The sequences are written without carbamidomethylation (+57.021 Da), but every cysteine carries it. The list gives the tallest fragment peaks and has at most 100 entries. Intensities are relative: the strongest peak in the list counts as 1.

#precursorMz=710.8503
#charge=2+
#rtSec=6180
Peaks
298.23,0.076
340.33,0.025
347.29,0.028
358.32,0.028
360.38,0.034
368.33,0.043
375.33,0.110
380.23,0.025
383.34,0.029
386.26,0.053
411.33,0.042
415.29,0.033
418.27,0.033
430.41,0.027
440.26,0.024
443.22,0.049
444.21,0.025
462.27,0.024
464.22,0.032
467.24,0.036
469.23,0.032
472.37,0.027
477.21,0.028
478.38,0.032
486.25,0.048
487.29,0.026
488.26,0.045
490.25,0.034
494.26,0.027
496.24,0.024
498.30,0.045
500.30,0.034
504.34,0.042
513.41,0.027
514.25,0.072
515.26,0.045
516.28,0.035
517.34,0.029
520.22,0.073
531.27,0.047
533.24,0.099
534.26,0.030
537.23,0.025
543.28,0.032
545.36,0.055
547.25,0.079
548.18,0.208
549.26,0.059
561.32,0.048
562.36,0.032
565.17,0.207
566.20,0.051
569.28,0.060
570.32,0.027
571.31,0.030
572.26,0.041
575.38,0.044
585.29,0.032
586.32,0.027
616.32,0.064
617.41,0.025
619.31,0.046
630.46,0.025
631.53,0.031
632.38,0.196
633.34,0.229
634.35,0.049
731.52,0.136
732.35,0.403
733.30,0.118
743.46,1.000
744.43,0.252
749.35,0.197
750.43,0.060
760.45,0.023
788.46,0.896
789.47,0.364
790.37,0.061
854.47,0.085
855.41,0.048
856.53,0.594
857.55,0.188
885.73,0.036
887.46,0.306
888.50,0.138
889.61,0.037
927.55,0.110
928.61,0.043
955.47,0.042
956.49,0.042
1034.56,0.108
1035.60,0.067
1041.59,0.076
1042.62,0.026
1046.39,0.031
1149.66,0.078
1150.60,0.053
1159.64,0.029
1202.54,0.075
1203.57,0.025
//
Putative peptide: FACN[+0.9840]ALAPAEISR
Confidence: likely, 80%
Precursor neutral mass: 1419.686 Da
Identified fragments: y7 = 743.46, y8 = 856.53, b7-17 = 732.35, y7+i = 744.43, b5-17 = 548.18, b5 = 565.17, b7 = 749.35, y8+i = 857.55, b7-17+i = 733.30, y3 = 375.33, y9 = 927.55, b5-18 = 547.25, y11 = 1202.54, b7+i = 750.43, b5-17+i = 549.26, b5+i = 566.20, y4-18 = 486.25, y5 = 575.38, y9+i = 928.61, y4 = 504.34, b11 = 1159.64, b4-17 = 477.21, b4 = 494.26, a5 = 537.23, y11+i = 1203.57

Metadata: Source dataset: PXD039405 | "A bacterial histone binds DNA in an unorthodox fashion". Experimental condition: organism: Bdellovibrio bacteriovorus; material: cells; extract: sucrose gradient top fraction (soluble cytosolic proteins); method: LTQ Orbitrap Velos, CID, 120 min stepped gradient. The digestion used trypsin. Frag. method: CID. Fragment m/z values are accurate only to about 0.5.